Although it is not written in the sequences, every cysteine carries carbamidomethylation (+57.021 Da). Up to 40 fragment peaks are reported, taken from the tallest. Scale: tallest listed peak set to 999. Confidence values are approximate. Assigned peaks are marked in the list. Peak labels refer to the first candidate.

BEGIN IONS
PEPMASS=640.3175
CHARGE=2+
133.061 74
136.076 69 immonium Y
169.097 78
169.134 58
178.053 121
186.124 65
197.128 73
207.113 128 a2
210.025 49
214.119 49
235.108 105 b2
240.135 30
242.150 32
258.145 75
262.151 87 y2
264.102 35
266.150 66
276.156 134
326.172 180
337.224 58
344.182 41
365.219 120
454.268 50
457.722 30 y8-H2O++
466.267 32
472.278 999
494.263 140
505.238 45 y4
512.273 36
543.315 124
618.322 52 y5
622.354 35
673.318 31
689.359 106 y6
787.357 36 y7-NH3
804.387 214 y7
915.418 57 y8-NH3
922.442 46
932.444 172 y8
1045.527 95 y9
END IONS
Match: AYLQDALQDSR - 0.99
Modified residues: none; Calculated monoisotopic mass: 1278.6204 Da; Precursor mass error: +0.0 ppm; Share of listed intensity explained: 30%; Backbone bonds with an ion: 7 of 10; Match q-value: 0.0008; From protein: E3 ubiquitin-protein ligase TRIM71 (Trim71, Q1PSW8); Termini: one end was not made by the enzyme

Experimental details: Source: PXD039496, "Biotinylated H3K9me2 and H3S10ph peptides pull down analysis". The sample comes from Mus musculus. Sample details: strain: EGFP-SSC cell line; material: spermatogonial stem cell lysate; time: 48 h differentiation co-culture; extract: biotin-streptavidin peptide pull-down, on-bead digest. Protease used: trypsin. Data were collected on Orbitrap Fusion Lumos. Processing: isotope clusters collapsed and converted to charge 1; other peaks left as measured.